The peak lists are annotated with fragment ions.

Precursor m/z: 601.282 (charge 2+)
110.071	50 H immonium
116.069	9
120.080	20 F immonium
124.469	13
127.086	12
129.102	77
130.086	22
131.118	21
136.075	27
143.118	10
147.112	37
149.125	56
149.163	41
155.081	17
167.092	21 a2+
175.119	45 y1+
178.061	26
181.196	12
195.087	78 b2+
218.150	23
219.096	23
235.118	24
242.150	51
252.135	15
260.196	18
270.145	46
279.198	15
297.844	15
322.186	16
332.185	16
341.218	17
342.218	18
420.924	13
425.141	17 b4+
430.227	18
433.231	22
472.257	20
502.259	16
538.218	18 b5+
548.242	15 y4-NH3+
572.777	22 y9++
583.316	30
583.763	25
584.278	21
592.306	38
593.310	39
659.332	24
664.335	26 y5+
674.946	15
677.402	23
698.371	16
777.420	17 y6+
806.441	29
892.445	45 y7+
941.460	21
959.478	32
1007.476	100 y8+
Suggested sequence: GHDDIVNFER (99%)
Formula: C51H76N16O18
Monoisotopic mass: 1200.5523 Da
Backbone bonds with an ion: 6 of 9
Protein: Pleckstrin homology domain-containing family A member 7 (PLEKHA7, Q6IQ23)
Location: 328-337
Precursor neutral mass: 1200.549 Da

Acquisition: Sample source (organism): Homo sapiens. The sample: material: retinal pigment epithelium, organelle-enriched fraction; clinical group: early AMD (Minnesota Grading System stage 2). Digestion enzyme: trypsin. Tandem mass spectra were obtained on Orbitrap Fusion Lumos.